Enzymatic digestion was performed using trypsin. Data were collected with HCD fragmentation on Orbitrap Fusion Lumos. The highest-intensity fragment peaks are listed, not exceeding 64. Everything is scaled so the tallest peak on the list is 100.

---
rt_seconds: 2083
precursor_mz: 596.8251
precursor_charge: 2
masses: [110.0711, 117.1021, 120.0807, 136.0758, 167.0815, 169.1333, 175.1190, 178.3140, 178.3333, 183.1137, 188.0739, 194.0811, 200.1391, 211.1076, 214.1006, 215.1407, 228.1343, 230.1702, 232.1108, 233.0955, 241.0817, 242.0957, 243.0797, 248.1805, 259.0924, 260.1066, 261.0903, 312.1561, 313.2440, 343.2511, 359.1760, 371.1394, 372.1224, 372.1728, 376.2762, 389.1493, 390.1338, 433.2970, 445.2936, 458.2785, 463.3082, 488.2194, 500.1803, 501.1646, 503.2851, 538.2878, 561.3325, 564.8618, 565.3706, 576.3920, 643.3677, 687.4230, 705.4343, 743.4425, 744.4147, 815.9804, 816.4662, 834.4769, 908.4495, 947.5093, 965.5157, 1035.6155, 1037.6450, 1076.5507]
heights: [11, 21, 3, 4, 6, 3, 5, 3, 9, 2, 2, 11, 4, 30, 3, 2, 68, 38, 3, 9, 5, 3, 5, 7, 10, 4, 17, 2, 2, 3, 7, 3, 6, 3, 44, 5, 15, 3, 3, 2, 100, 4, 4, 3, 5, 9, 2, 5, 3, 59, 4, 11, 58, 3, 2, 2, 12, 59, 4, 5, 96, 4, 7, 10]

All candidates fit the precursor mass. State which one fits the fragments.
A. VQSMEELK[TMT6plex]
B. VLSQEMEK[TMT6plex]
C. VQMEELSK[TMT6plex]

C.

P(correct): 0.99
Peak identities: 376.2762 y_1 | 463.3082 y_2 | 576.3920 y_3 | 705.4343 y_4 | 834.4769 y_5 | 965.5157 y_6 | 228.1343 b_2 | 359.1760 b_3 | 488.2194 b_4 | 445.2936 y_2-H2O | 687.4230 y_4-H2O | 816.4662 y_5-H2O | 947.5093 y_6-H2O | 1076.5507 y_7-NH3 | 538.2878 y_7-H2O(2+) | 211.1076 b_2-NH3 | 200.1391 a_2 | 232.1108 int. QM-CO | 233.0955 int. ME-CO | 241.0817 int. EE-H2O | 243.0797 int. ME-H2O | 259.0924 int. EE | 260.1066 int. QM | 261.0903 int. ME | 371.1394 int. QME-H2O | 372.1224 int. MEE-H2O | 389.1493 int. QME | 390.1338 int. MEE | 230.1702 tag ion